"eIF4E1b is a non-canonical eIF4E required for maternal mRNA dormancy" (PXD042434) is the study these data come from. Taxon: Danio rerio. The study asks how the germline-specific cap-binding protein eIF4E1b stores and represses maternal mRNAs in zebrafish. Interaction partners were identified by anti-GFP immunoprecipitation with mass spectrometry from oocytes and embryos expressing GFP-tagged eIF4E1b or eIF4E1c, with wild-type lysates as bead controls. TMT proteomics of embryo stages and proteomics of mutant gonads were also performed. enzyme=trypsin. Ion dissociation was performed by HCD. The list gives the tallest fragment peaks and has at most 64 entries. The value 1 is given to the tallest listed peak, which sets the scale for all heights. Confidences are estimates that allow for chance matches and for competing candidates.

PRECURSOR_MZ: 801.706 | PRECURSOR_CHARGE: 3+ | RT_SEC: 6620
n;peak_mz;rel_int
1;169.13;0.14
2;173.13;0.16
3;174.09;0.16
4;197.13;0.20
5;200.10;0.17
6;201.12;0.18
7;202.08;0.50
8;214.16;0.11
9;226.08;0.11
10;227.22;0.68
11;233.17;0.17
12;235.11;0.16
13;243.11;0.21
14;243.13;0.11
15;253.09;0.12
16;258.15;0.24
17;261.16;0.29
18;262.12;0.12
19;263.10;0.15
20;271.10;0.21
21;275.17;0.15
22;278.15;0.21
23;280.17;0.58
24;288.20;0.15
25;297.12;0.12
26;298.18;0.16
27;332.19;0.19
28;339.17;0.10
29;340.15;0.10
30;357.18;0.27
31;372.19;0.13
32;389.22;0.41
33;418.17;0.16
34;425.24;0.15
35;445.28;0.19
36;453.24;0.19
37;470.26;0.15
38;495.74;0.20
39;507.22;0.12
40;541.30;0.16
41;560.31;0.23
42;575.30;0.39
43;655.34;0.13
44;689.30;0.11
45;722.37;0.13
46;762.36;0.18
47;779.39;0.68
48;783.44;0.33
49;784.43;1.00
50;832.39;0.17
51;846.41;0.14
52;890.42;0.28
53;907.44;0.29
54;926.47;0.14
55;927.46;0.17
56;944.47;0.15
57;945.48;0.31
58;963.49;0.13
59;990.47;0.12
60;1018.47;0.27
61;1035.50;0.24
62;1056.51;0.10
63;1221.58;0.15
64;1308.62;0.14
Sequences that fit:
1. NSSFAQAFNQSWQQGFWNQK	very strong
Modified residues: none | Theoretical neutral mass: 2402.0828 Da | Explained intensity: 34% | Bonds covered: 11 of 19 | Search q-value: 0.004 | Taxon: Danio rerio
Assignments: 275.17 -> y2, 389.22 -> y3, 575.30 -> y4, 722.37 -> y5, 779.39 -> y6, 907.44 -> y7, 1035.50 -> y8, 1221.58 -> y9, 1308.62 -> y10, 202.08 -> b2, 507.22 -> b5, 258.15 -> y2-17, 372.19 -> y3-17, 762.36 -> y6-17, 890.42 -> y7-17, 1018.47 -> y8-17, 271.10 -> b3-18, 418.17 -> b4-18, 174.09 -> a2